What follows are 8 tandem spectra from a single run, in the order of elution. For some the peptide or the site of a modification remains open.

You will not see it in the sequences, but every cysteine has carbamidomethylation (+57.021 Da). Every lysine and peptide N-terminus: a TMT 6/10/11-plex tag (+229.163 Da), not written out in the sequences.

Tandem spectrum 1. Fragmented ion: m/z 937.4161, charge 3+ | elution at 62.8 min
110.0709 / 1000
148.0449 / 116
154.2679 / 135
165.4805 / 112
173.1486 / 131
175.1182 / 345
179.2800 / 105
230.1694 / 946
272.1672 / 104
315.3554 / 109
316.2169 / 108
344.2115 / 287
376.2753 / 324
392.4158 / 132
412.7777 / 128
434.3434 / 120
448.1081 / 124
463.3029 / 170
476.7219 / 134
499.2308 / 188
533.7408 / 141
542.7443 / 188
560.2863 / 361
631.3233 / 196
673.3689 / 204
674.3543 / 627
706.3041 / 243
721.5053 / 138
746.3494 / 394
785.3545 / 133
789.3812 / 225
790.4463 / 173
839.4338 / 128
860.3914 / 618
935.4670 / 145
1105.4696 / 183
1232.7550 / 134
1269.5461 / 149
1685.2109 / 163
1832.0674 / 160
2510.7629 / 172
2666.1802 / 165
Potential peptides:
#1 NASEDNHSEN[+0.9840]TLYSNDN[+0.9840]GSNLQR (prob. 45%)
#2 NASEDNHSENTLYSN[+0.9840]DN[+0.9840]GSNLQR (prob. 20%)
#3 NASEDNHSENTLYSNDN[+0.9840]GSNLQR via the M+1 peak (prob. 5%)
Observed mass: 2809.226 Da
Peaks accounted for, taking the likeliest candidate:
175.1182  y1
674.3543  y6
789.3812  y7
344.2115  b1
631.3233  b4
746.3494  b5
860.3914  b6
499.2308  b7(2+)
542.7443  b8(2+)
533.7408  b8-H2O(2+)
316.2169  a1
110.0709  imm. H
230.1694  tag ion

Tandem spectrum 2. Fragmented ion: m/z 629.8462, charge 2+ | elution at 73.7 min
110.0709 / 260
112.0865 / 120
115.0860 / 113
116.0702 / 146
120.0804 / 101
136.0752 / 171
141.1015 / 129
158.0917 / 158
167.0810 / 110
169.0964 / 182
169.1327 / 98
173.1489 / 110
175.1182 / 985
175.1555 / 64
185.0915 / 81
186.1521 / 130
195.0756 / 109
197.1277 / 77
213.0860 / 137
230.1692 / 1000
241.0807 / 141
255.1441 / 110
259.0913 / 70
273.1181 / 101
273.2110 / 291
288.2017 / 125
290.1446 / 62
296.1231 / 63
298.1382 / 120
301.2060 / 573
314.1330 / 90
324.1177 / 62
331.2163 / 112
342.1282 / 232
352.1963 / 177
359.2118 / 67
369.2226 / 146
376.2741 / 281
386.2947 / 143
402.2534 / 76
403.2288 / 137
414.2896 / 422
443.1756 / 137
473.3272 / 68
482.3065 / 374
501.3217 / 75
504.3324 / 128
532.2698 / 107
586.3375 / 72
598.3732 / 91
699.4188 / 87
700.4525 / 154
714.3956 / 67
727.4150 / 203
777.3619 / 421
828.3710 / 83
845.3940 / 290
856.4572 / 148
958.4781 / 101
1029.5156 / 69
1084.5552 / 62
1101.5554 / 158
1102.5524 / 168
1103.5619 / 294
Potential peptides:
#1 ALPSEELN[+0.9840]R (prob. 99%)
Elemental formula: C51[13C]4H92N13[15N]O19 | Cleavages seen: 7 of 8 | Observed mass: 1257.678 Da
Peaks accounted for:
175.1182  y1
290.1446  y2
403.2288  y3
532.2698  y4
845.3940  y7
958.4781  y8
301.2060  b1
414.2896  b2
598.3732  b4
727.4150  b5
856.4572  b6
158.0917  y1-NH3
273.1181  y2-NH3
828.3710  y7-NH3
273.2110  a1
386.2947  a2
699.4188  a5
296.1231  int PSE-H2O
314.1330  int PSE
443.1756  int PSEE
112.0865  imm. R-NH3
230.1692  tag ion

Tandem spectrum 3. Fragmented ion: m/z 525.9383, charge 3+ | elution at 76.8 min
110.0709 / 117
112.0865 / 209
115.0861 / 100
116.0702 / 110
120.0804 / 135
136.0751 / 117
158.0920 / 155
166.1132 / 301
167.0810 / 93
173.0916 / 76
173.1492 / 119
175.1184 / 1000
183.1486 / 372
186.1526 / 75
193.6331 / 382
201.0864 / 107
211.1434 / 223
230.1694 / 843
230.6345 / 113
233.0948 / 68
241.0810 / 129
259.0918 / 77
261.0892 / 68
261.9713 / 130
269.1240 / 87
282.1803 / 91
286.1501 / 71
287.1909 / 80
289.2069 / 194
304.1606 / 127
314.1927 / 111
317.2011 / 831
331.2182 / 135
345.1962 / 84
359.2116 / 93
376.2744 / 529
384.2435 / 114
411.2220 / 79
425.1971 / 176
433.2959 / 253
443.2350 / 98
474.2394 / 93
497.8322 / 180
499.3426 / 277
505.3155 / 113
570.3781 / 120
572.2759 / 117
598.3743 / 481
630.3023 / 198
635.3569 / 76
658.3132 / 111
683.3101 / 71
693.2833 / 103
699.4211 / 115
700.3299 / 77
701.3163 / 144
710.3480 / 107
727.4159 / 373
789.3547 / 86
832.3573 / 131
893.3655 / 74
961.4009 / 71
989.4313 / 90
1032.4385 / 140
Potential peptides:
#1 SPLAQ[+0.9840]MEEERR (prob. 99%)
Elemental formula: C62[13C]4H111N18[15N]O23S | Cleavages seen: 6 of 10 | Observed mass: 1574.793 Da
Peaks accounted for:
175.1184  y1
331.2182  y2
166.1132  y2(2+)
230.6345  y3(2+)
425.1971  y6(2+)
630.3023  y10(2+)
317.2011  b1
598.3743  b4
727.4159  b5
158.0920  y1-NH3
314.1927  y2-NH3
443.2350  y3-NH3
572.2759  y4-NH3
286.1501  y4-H2O(2+)
700.3299  y5-H2O
701.3163  y5-NH3
832.3573  y6-NH3
961.4009  y7-NH3
1032.4385  y8-NH3
289.2069  a1
499.3426  a3
570.3781  a4
699.4211  a5
173.0916  int AQ[+0.9840]-CO
183.1486  int PL-CO
201.0864  int AQ[+0.9840]
211.1434  int PL
233.0948  int Q[+0.9840]M-CO
241.0810  int EE-H2O
259.0918  int EE
261.0892  int Q[+0.9840]M
282.1803  int PLA
411.2220  int PLAQ[+0.9840]
112.0865  imm. R-NH3
230.1694  tag ion

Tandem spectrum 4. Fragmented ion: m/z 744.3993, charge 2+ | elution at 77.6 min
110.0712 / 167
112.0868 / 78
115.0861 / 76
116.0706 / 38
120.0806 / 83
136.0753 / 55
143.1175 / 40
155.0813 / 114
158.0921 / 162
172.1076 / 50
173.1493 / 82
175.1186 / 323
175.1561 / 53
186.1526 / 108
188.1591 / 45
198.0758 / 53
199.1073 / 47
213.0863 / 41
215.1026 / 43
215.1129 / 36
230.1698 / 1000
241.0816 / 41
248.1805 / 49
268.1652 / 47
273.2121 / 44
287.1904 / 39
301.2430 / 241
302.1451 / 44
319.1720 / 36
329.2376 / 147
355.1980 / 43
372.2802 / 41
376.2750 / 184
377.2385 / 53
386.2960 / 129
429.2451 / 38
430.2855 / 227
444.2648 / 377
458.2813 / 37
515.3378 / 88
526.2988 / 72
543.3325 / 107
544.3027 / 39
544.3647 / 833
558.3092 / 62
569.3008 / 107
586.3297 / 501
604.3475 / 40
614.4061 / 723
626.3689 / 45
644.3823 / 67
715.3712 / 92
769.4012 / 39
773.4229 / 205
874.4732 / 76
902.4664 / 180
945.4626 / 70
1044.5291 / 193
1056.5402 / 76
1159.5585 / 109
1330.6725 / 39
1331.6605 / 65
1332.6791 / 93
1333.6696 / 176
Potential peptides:
#1 VDVTEQ[+0.9840]PGLSGR (prob. 99%)
Elemental formula: C60[13C]4H107N16[15N]O23 | Cleavages seen: 9 of 11 | Observed mass: 1486.784 Da
Peaks accounted for:
175.1186  y1
319.1720  y3
586.3297  y6
715.3712  y7
945.4626  y9
1044.5291  y10
1159.5585  y11
329.2376  b1
444.2648  b2
543.3325  b3
644.3823  b4
773.4229  b5
902.4664  b6
1056.5402  b8
158.0921  y1-NH3
215.1129  y2-NH3
302.1451  y3-NH3
569.3008  y6-NH3
626.3689  b4-H2O
301.2430  a1
515.3378  a3
874.4732  a6
268.1652  int PGL
355.1980  int PGLS
112.0868  imm. R-NH3
230.1698  tag ion

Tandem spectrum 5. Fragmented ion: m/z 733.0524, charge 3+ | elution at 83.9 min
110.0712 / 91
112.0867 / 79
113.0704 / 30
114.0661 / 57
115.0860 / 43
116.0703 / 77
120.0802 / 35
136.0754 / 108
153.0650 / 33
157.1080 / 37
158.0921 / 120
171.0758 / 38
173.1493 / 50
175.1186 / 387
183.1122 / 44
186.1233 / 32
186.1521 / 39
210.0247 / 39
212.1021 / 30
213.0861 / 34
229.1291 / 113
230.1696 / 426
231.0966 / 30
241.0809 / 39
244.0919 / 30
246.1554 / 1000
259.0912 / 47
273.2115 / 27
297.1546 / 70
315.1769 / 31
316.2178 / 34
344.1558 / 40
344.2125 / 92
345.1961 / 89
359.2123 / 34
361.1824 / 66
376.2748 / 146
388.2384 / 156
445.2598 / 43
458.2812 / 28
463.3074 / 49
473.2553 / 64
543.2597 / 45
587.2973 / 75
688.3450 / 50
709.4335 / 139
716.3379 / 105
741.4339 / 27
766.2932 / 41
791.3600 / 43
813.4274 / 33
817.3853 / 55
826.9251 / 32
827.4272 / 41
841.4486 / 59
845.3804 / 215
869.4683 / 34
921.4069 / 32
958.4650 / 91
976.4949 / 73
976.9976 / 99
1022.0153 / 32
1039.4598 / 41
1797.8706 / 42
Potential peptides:
#1 NENEEILERPAQLAN[+0.9840]AR (prob. 90%)
Elemental formula: C89[13C]4H154N27[15N]O33 | Cleavages seen: 11 of 16 | Observed mass: 2196.135 Da
Peaks accounted for:
175.1186  y1
246.1554  y2
361.1824  y3
841.4486  y8
344.2125  b1
473.2553  b2
587.2973  b3
716.3379  b4
845.3804  b5
958.4650  b6
826.9251  b12(2+)
976.4949  b15(2+)
157.1080  y1-H2O
158.0921  y1-NH3
229.1291  y2-NH3
344.1558  y3-NH3
316.2178  a1
445.2598  a2
688.3450  a4
817.3853  a5
231.0966  int EE-CO
241.0809  int EE-H2O
244.0919  int EN
259.0912  int EE
297.1546  int PAQ
112.0867  imm. R-NH3
230.1696  tag ion
827.4272  b12(2+) 13C
976.9976  b15(2+) 13C

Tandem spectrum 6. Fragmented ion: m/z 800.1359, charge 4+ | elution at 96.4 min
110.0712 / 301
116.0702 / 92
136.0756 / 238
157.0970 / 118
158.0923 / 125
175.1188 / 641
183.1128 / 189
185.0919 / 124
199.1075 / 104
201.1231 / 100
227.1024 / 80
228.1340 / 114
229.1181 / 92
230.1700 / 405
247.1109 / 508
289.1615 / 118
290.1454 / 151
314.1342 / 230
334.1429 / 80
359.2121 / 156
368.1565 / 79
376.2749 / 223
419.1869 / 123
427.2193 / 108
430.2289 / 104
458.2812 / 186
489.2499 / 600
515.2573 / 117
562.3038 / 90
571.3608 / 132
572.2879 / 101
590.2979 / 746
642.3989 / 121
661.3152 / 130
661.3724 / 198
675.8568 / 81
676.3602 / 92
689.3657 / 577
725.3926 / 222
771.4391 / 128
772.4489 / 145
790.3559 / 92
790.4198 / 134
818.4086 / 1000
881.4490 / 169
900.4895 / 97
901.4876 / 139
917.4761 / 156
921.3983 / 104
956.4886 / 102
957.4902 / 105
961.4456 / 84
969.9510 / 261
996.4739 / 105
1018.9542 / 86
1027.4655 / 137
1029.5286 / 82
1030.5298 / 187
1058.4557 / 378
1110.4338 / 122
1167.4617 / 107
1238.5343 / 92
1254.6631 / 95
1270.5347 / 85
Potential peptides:
#1 SGDTVEVQVN[+0.9840]GNLVREPDHMELEEDR (prob. 90%)
Elemental formula: C129[13C]4H214N37[15N]O51S | Cleavages seen: 15 of 25 | Observed mass: 3196.514 Da
Peaks accounted for:
175.1188  y1
290.1454  y2
419.1869  y3
661.3152  y5
790.3559  y6
921.3983  y7
1058.4557  y8
1270.5347  y10
969.9510  y16(2+)
1027.4655  y17(2+)
489.2499  b3
590.2979  b4
689.3657  b5
818.4086  b6
917.4761  b7
158.0923  y1-NH3
961.4456  y16-NH3(2+)
1018.9542  y17-NH3(2+)
572.2879  b4-H2O
562.3038  a4
661.3724  a5
183.1128  int TV-H2O
199.1075  int EP-CO
201.1231  int TV
227.1024  int EP
228.1340  int VQ
229.1181  int VE
110.0712  imm. H
230.1700  tag ion

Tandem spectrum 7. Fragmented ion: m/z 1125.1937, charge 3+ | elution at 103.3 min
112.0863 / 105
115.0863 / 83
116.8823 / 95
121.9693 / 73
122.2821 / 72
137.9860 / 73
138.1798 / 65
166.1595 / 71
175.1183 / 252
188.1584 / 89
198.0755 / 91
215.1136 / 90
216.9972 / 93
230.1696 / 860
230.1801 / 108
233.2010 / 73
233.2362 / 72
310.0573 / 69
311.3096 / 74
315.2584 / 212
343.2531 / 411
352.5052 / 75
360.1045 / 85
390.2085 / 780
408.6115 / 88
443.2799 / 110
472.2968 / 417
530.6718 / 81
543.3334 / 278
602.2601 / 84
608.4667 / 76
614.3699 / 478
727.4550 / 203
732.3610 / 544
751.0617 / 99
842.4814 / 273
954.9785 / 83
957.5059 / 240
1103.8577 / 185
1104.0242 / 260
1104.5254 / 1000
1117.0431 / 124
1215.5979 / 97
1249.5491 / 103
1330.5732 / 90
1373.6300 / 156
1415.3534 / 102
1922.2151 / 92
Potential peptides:
#1 LQ[+0.9840]AALDDEEAGGRPAM[+15.9949]EPGN[+0.9840]GSLDLGGDSAGR (prob. 90%)
Elemental formula: C134[13C]4H222N39[15N]O56S | Cleavages seen: 13 of 31 | Observed mass: 3372.559 Da
Peaks accounted for:
175.1183  y1
390.2085  y4
732.3610  y8
1104.5254  y12
1373.6300  y15
343.2531  b1
472.2968  b2
543.3334  b3
614.3699  b4
727.4550  b5
842.4814  b6
957.5059  b7
1215.5979  b9
215.1136  y2-NH3
315.2584  a1
1103.8577  p-CH4SO(3+)
360.1045  int DDE
112.0863  imm. R-NH3
230.1696  tag ion

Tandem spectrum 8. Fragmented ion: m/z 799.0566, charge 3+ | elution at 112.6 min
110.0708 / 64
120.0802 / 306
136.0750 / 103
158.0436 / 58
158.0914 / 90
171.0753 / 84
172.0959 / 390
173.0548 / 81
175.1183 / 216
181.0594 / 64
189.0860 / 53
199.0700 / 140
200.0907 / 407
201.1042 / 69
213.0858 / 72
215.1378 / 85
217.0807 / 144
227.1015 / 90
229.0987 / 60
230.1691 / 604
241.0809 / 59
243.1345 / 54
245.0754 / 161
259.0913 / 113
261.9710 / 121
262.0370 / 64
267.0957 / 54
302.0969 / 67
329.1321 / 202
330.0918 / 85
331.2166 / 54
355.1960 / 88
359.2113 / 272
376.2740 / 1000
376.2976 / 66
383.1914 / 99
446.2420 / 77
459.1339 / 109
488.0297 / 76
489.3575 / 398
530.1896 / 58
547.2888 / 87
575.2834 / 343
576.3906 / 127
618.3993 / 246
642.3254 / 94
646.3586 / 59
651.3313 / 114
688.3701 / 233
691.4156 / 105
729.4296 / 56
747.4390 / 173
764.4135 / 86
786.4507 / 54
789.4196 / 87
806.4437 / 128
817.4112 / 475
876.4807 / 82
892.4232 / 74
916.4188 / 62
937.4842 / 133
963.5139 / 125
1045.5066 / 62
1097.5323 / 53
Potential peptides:
#1 ESELEPMNGEIMDDSLK (prob. 90%)
Elemental formula: C95[13C]8H169N21[15N]2O37S2 | Cleavages seen: 12 of 16 | Observed mass: 2394.148 Da
Peaks accounted for:
376.2740  y1
489.3575  y2
576.3906  y3
691.4156  y4
806.4437  y5
937.4842  y6
359.2113  b1
446.2420  b2
575.2834  b3
688.3701  b4
817.4112  b5
1045.5066  b7
789.4196  y5-NH3
331.2166  a1
547.2888  a3
230.1691  tag ion

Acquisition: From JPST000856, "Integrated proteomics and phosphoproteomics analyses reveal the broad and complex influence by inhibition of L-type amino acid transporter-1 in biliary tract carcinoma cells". Species: Homo sapiens. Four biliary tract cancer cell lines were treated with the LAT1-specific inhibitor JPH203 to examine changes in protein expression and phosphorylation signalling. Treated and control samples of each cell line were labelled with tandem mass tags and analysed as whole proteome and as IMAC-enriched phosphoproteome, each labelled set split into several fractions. Experimental condition: strain: HuCCT1; material: biliary tract cancer cells; extract: whole proteome. The proteins had been digested by trypsin. The instrument in this experiment was Q Exactive.